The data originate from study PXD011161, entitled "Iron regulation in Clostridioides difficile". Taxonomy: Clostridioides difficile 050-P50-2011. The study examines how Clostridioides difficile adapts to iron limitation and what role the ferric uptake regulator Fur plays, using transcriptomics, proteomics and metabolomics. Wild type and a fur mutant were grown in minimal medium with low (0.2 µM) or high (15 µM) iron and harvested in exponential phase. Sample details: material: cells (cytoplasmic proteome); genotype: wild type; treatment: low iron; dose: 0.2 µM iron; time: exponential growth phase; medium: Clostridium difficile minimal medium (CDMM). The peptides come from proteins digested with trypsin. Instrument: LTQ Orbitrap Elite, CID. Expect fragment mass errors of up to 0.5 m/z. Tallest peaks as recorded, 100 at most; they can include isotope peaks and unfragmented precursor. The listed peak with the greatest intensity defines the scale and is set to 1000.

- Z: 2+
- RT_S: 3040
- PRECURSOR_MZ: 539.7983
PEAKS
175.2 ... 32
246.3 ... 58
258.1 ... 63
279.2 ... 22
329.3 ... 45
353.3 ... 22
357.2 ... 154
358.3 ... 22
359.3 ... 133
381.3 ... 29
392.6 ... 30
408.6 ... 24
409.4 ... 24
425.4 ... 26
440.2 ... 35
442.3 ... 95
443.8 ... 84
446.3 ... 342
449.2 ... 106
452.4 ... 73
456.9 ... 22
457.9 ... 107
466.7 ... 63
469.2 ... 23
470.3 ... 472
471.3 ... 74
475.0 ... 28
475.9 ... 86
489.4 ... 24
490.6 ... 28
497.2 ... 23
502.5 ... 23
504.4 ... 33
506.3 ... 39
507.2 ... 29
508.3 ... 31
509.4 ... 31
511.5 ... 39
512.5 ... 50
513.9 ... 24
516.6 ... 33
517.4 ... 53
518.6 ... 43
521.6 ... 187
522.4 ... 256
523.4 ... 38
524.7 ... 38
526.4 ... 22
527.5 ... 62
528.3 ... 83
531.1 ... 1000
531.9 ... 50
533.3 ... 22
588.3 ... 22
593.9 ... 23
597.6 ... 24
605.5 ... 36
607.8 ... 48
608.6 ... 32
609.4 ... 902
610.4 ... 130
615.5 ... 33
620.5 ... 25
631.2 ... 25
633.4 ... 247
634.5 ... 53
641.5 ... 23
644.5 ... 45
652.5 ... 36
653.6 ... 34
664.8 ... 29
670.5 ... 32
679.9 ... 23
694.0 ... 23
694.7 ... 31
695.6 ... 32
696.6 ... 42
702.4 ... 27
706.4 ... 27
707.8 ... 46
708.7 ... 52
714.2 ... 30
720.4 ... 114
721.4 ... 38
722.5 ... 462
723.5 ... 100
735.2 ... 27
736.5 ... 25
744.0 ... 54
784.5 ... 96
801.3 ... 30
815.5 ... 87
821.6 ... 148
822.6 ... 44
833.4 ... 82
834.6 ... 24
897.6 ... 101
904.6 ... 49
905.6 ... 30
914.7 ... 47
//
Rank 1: GAEVLYSIAR, 99%
Molecular formula: C48H79N13O15
Calculated monoisotopic mass: 1077.5819 Da
Mass error: +0.2 ppm
Share of listed intensity explained: 60%
Bond coverage: 8 of 9
Precursor neutral mass: 1077.582 Da
Order not shown by the fragments: G1-A2
Fragment ions:
175.2 → y1
246.3 → y2
258.1 → b3
357.2 → b4
358.3 → b4 M+1
359.3 → y3
442.3 → a5
446.3 → y4
470.3 → b5
471.3 → b5 M+1
475.9 → y8^2
531.1 → parent-18^2
609.4 → y5
610.4 → y5 M+1
633.4 → b6
634.5 → b6 M+1
702.4 → b7-18
720.4 → b7
721.4 → b7 M+1
722.5 → y6
723.5 → y6 M+1
815.5 → b8-18
821.6 → y7
822.6 → y7 M+1
833.4 → b8